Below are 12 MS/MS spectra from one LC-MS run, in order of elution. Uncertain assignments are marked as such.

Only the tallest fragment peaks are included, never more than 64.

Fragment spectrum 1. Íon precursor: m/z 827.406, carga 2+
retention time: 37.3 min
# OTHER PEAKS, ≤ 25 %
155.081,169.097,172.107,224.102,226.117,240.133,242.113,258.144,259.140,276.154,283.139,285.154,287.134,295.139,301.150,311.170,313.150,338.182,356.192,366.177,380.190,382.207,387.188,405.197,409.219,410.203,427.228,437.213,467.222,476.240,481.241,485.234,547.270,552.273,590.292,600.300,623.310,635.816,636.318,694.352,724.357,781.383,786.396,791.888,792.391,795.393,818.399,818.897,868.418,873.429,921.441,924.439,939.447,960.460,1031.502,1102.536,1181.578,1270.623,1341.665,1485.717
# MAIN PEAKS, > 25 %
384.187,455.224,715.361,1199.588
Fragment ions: 155.081 [int PG]; 169.097 [b2]; 224.102 [int PGS-H2O]; 226.117 [b3]; 240.133 [int AAP]; 242.113 [int PGS]; 258.144 [y2-H2O]; 276.154 [y2]; 285.154 [a4]; 287.134 [int GSAA]; 295.139 [b4-H2O]; 311.170 [int AAPA]; 313.150 [b4]; 356.192 [a5]; 366.177 [b5-H2O]; 384.187 [b5]; 387.188 [y3-H2O]; 405.197 [y3]; 427.228 [a6]; 437.213 [y9++]; 455.224 [b6]; 476.240 [y4]; 481.241 [int PGSAAP]; 485.234 [int PAASSA]; 547.270 [y5]; 552.273 [b7]; 600.300 [y13++]; 623.310 [b8]; 635.816 [y14++]; 636.318 [y14++ isotope]; 694.352 [b9]; 715.361 [y7]; 781.383 [b10]; 786.396 [y8]; 791.888 [y18++]; 792.391 [y18++ isotope]; 818.399 [precursor-H2O++]; 818.897 [precursor-NH3++]; 868.418 [b11]; 873.429 [y9]; 921.441 [b12-H2O]; 939.447 [b12]; 960.460 [y10]; 1031.502 [y11]; 1102.536 [y12]; 1181.578 [y13-H2O]; 1199.588 [y13]; 1270.623 [y14]; 1341.665 [y15]; 1485.717 [y17]
Peptide: APGSAAPAASSAPAAAEEK, probability 0.99

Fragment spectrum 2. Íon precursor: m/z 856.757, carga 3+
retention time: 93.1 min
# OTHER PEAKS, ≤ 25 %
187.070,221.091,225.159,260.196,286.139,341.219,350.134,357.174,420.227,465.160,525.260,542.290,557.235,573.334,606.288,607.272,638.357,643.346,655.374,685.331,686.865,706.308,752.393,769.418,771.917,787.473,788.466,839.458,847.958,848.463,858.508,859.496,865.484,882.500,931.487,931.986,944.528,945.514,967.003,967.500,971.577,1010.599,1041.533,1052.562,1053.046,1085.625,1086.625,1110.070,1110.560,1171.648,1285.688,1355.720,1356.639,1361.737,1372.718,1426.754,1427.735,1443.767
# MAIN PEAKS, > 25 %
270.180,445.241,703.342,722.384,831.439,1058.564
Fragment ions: 221.091 [b2]; 350.134 [b3]; 445.241 [y4]; 465.160 [b4]; 573.334 [y5]; 706.308 [b7]; 787.473 [y7]; 858.508 [y8]; 931.986 [y17++]; 967.500 [y18++]; 971.577 [y9]; 1052.562 [y20++]; 1086.625 [y10]; 1110.070 [y21++]; 1361.737 [y12]
Peptide: YGEDGLAGESVEFQN[+0.9840]LATLKPSNK, probability 0.65; alternatively YGEDGLAGESVEFQ[+0.9840]NLATLKPSNK, probability 0.20
These differ only in where the modification sits.

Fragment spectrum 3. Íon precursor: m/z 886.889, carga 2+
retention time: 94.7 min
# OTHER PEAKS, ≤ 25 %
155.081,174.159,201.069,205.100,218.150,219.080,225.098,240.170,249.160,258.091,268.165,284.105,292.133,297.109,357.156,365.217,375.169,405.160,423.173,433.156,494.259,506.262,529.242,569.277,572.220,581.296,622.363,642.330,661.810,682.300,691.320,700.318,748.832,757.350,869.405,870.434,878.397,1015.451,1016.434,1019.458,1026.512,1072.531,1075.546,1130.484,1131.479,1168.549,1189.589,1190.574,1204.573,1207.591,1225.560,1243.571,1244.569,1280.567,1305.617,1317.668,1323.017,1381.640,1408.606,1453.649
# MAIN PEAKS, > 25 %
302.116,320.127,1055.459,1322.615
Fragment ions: 218.150 [y2]; 249.160 [a2]; 365.217 [y3]; 494.259 [y4]; 529.242 [b4]; 642.330 [b5]; 682.300 [y11-H2O++]; 691.320 [y11++]; 748.832 [y12++]; 757.350 [b6]; 878.397 [precursor-NH3++]; 1016.434 [y8]; 1019.458 [b8]; 1131.479 [y9]; 1244.569 [y10]; 1381.640 [y11]; 1408.606 [b11]
Peptide: LYDHIDFN[+0.9840]MEEFAK, probability 0.85

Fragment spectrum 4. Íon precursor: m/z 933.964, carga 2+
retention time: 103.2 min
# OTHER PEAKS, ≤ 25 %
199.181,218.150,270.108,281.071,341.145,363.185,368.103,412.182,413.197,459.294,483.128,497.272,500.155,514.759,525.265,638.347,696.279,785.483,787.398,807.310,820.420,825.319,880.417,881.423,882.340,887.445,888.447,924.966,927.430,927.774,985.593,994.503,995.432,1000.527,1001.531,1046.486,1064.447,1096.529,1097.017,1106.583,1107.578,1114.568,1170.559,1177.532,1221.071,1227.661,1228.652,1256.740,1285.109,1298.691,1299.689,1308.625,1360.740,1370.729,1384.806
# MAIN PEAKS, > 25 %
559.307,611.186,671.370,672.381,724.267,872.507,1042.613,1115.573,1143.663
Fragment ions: 281.071 [b2]; 363.185 [y3]; 368.103 [b3]; 483.128 [b4]; 559.307 [y5]; 611.186 [b5]; 696.279 [a6]; 724.267 [b6]; 785.483 [y7]; 807.310 [b7-H2O]; 825.319 [b7]; 872.507 [y8]; 882.340 [b8]; 924.966 [precursor-H2O++]; 985.593 [y9]; 995.432 [b9]; 1042.613 [y10]; 1064.447 [b10-H2O]; 1143.663 [y11]; 1177.532 [b11-H2O]; 1256.740 [y12]; 1308.625 [b12]; 1384.806 [y13]
Peptide: C[+39.9949]HSDQLTGLSLLPVSEK, probability 0.75

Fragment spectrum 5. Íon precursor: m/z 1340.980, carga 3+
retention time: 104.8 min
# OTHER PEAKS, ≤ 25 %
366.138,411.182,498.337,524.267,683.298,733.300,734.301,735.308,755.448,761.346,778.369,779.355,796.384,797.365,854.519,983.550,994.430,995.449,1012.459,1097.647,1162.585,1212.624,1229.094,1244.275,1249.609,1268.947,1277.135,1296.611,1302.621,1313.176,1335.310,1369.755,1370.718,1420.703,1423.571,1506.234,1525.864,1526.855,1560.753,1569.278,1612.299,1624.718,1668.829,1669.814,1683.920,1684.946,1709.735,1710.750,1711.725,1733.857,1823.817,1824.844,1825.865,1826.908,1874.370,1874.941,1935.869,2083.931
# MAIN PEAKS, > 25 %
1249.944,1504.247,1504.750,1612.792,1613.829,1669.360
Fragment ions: 498.337 [y4]; 683.298 [b7]; 755.448 [y6]; 778.369 [b8-H2O]; 779.355 [b8-NH3]; 796.384 [b8]; 854.519 [y7]; 983.550 [y8]; 994.430 [b10-H2O]; 995.449 [b10-NH3]; 1012.459 [b10]; 1162.585 [y22++]; 1249.609 [y36+++]; 1249.944 [y36+++ isotope]; 1369.755 [y12]; 1504.247 [y29++]; 1504.750 [y29++ isotope]; 1525.864 [y14]; 1526.855 [y14 isotope]; 1612.299 [y31++]; 1612.792 [y31++ isotope]; 1668.829 [y32++]; 1683.920 [y16]
Peptide: NTGPPSEISEPATDAEVSEAESHASGVSSVLEVQEPIIR via the M+2 peak, probability 0.90

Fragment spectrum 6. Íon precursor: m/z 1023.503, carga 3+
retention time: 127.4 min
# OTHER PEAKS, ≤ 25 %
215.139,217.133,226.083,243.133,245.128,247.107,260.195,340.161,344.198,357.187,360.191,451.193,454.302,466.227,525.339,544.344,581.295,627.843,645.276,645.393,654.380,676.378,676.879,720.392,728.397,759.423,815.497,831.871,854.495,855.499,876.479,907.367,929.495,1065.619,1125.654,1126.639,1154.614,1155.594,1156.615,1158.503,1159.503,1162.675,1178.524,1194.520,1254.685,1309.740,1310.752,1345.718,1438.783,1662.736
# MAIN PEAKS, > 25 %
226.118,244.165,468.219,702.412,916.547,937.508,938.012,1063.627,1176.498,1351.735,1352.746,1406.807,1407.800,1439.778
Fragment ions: 215.139 [a2]; 243.133 [b2]; 244.165 [y4++]; 260.195 [y2]; 344.198 [int PFV]; 544.344 [y5]; 645.276 [b6]; 645.393 [y6]; 702.412 [y7]; 759.423 [y14-NH3++]; 815.497 [y8]; 907.367 [b8]; 916.547 [y9]; 929.495 [y17-NH3++]; 938.012 [y17++]; 1063.627 [y10]; 1162.675 [y11]; 1176.498 [b11-H2O]; 1194.520 [b11]; 1309.740 [y12]; 1310.752 [y12 isotope]; 1406.807 [y13]; 1407.800 [y13 isotope]; 1662.736 [b15]
Peptide: LEDGTEFDSSLPQN[+0.9840]QPFVFTLGTGQVIK, probability 0.45; alternatively LEDGTEFDSSLPQNQ[+0.9840]PFVFTLGTGQVIK, probability 0.25; alternatively LEDGTEFDSSLPQ[+0.9840]NQPFVFTLGTGQVIK, probability 0.25
These differ only in where the modification sits.

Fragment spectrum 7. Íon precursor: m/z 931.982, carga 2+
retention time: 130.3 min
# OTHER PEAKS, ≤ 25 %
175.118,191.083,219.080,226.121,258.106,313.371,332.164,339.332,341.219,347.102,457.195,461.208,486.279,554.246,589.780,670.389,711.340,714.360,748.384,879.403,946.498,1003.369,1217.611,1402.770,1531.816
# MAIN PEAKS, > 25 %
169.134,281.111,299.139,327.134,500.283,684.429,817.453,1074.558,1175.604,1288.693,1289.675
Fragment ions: 175.118 [y1]; 191.083 [a2]; 219.080 [b2]; 258.106 [int QE]; 332.164 [b3]; 461.208 [b4]; 500.283 [y4]; 670.389 [y6]; 817.453 [y7]; 946.498 [y8]; 1074.558 [y9]; 1175.604 [y10]; 1288.693 [y11]
Peptide: M[+15.9949]ALELLTQEFGIPVER via the M+1 peak, probability 0.40

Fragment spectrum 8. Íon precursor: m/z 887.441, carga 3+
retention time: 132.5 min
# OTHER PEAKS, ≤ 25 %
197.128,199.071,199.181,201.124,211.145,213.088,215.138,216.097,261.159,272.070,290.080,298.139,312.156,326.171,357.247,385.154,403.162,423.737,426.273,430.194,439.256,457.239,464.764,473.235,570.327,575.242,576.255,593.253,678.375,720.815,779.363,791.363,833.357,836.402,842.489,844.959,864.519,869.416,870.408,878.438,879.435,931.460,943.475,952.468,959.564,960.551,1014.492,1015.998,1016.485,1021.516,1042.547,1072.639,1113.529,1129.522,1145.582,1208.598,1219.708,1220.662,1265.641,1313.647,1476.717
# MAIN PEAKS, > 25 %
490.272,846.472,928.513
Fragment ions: 199.071 [b2-H2O]; 298.139 [b3-H2O]; 357.247 [y3]; 423.737 [y8++]; 426.273 [y4-H2O]; 430.194 [b4]; 575.242 [b5-H2O]; 593.253 [b5]; 678.375 [y6]; 846.472 [y8]; 959.564 [y9]; 1072.639 [y10]; 1219.708 [y11]
Peptide: ESVNYLESQQNM[+15.9949]FLIPASFSPLK via the M+2 peak, probability 0.85

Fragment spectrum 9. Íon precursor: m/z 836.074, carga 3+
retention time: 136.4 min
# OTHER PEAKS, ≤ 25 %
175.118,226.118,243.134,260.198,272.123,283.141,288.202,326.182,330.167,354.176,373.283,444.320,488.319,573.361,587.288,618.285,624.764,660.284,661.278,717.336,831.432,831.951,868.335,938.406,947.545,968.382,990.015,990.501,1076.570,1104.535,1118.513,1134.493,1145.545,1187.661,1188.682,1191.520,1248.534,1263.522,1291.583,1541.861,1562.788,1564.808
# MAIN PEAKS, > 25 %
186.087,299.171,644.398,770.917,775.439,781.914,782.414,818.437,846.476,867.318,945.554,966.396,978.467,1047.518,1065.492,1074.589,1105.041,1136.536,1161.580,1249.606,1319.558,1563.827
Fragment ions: 186.087 [b2]; 226.118 [int PGA]; 243.134 [int IE]; 260.198 [y2]; 272.123 [int AEA]; 283.141 [int PGAG]; 299.171 [b3]; 354.176 [int PGAGA]; 373.283 [y3]; 444.320 [y4]; 573.361 [y5]; 644.398 [y6]; 770.917 [y16++]; 775.439 [y7]; 846.476 [y8]; 867.318 [b8]; 938.406 [a9]; 945.554 [y9]; 966.396 [b9]; 1074.589 [y10]; 1104.535 [y22++]; 1187.661 [y11]; 1191.520 [b12]; 1248.534 [b13]; 1319.558 [b14]
Peptide: NAIDDGC[+57.0215]VVPGAGAIEVAMAEALIK with a sodium ion in place of a proton (+21.982 Da) (unlocalised), probability 0.90

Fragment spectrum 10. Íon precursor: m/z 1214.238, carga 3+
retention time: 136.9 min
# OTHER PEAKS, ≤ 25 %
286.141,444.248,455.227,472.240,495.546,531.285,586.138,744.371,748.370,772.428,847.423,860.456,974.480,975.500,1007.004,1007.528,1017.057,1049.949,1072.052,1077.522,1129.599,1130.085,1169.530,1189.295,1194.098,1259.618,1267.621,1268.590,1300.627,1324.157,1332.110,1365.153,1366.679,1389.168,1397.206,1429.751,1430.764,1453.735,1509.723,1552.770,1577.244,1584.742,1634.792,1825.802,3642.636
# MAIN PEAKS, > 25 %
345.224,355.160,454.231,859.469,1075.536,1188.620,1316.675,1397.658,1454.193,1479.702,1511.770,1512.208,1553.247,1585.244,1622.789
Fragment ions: 286.141 [b3]; 345.224 [y3]; 355.160 [b4-H2O]; 444.248 [a5]; 454.231 [b5-H2O]; 472.240 [b5]; 531.285 [y5]; 772.428 [y7]; 847.423 [b8]; 859.469 [y8]; 974.480 [y9]; 1007.528 [y18++]; 1049.949 [b18++]; 1072.052 [y19++]; 1075.536 [y10]; 1188.620 [y11]; 1194.098 [y21++]; 1267.621 [y22++]; 1316.675 [y12]; 1332.110 [y23++]; 1397.658 [y24++]; 1429.751 [y13]; 1430.764 [y13 isotope]; 1454.193 [y25++]; 1553.247 [y27-CH4SO++]; 1585.244 [y27++]; 1634.792 [y28++]
Peptide: GVESVFDIMEM[+15.9949]EDEERN[+0.9840]ALLQLTDSQIADVAR, probability 0.85; alternatively GVESVFDIM[+15.9949]EMEDEERN[+0.9840]ALLQLTDSQIADVAR, probability 0.10
These differ only in where the modification sits.

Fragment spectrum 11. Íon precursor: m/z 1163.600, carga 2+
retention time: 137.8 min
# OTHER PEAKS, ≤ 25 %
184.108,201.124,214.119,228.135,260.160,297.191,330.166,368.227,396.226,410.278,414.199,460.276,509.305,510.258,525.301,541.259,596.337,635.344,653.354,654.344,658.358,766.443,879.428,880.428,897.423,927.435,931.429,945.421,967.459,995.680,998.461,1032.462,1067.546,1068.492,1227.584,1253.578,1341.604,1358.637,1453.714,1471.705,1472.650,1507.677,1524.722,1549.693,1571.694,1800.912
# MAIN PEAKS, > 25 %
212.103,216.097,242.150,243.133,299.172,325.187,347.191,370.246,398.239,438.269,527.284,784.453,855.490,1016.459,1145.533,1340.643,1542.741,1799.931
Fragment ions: 184.108 [int PN-CO]; 201.124 [int SL]; 212.103 [int PN]; 214.119 [int NV]; 216.097 [int SQ]; 228.135 [int LN]; 242.150 [y2-H2O]; 243.133 [y2-NH3]; 260.160 [y2]; 299.172 [b3]; 325.187 [int PNI]; 330.166 [y3-NH3]; 347.191 [y3]; 370.246 [a4]; 396.226 [int LAPN]; 398.239 [b4]; 438.269 [int PNII]; 460.276 [y4]; 510.258 [b5-NH3]; 525.301 [int PNIIS]; 527.284 [b5]; 541.259 [int PDGTGL]; 766.443 [y7-H2O]; 784.453 [y7]; 855.490 [y8]; 879.428 [b9-H2O]; 897.423 [b9]; 1067.546 [b11]; 1253.578 [b13-H2O]; 1341.604 [b14-NH3]; 1358.637 [b14]; 1453.714 [b15-H2O]; 1471.705 [b15]; 1524.722 [b16-H2O]; 1542.741 [b16]; 1799.931 [y18]
Peptide: ALNVEPDGTGLTCSLAPNIISQL, probability 0.99

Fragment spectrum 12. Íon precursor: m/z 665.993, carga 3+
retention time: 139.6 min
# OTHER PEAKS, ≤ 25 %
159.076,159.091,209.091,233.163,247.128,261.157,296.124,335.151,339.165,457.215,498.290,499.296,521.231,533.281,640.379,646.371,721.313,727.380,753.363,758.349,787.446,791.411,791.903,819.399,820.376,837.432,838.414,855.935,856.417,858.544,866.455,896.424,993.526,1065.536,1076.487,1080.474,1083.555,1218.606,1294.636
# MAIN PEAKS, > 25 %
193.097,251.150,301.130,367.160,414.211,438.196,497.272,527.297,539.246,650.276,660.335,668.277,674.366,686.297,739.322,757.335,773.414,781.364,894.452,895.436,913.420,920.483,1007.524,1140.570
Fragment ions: 159.076 [int SA]; 209.091 [b2-H2O]; 233.163 [int FL-CO]; 247.128 [y2]; 251.150 [int HL]; 261.157 [int FL]; 296.124 [b3-H2O]; 301.130 [int YH]; 367.160 [b4-H2O]; 414.211 [int LYH]; 438.196 [b5-H2O]; 497.272 [y4]; 527.297 [int LYHL]; 533.281 [y8-H2O++]; 539.246 [b6-H2O]; 660.335 [y5]; 668.277 [b7-H2O]; 686.297 [b7]; 739.322 [b8-H2O]; 757.335 [b8]; 773.414 [y6]; 913.420 [b10]; 920.483 [y7]; 1065.536 [y8-H2O]; 1076.487 [b11]; 1083.555 [y8]; 1140.570 [y9]
Peptide: EPSAATEAVGYFLYHLID, probability 0.99

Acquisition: Origin (species): Cricetulus griseus. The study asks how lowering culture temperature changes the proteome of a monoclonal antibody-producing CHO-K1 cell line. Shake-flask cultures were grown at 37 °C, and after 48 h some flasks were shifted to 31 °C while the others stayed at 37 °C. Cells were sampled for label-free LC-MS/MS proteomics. Recorded for this sample: strain: CHO-K1 (monoclonal antibody producing); material: cells; medium: SFM-II; treatment: 37 °C (no shift). The protease here was trypsin. Acquisition: HCD on Orbitrap Eclipse.